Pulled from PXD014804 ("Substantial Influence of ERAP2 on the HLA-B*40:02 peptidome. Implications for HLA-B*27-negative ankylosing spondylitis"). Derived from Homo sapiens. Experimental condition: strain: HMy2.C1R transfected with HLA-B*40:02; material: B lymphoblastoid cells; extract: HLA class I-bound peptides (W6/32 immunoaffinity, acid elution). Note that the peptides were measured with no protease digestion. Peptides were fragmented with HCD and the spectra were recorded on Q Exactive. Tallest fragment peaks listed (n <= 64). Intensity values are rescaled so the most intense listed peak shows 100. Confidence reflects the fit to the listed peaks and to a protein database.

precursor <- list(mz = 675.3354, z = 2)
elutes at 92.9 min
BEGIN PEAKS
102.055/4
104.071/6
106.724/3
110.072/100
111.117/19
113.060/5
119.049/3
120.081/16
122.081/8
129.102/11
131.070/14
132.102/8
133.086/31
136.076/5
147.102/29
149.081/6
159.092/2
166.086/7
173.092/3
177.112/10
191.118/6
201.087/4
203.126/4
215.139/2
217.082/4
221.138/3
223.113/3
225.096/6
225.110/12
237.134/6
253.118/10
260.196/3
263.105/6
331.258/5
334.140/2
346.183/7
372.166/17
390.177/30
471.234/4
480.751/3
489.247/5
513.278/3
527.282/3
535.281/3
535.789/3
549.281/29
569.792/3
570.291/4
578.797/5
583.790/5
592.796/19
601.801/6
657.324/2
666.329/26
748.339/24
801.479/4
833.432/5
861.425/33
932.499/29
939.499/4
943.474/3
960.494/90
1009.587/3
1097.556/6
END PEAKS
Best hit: REFWEIVHSF
Conf.: very strong, 99%
Other contenders: none
Modified residues: none
Theoretical neutral mass: 1348.6564 Da
Mass error: -0.1 ppm
Matched intensity: 64%
Precursor neutral mass: 1348.656 Da
Order not shown by the fragments: R1-E5
Peak identities: [(166.086, "y1"), (253.118, "y2"), (390.177, "y3"), (489.247, "y4"), (748.339, "b5"), (861.425, "b6"), (960.494, "b7"), (480.751, "b7^2"), (1097.556, "b8"), (549.281, "b8^2"), (592.796, "b9^2"), (372.166, "y3-H2O"), (471.234, "y4-H2O"), (943.474, "b7-NH3"), (583.790, "b9-H2O^2"), (833.432, "a6"), (932.499, "a7"), (666.329, "precursor-H2O^2"), (225.096, "int HS"), (237.134, "int VH"), (102.055, "imm. E"), (110.072, "imm. H"), (120.081, "imm. F"), (159.092, "imm. W")]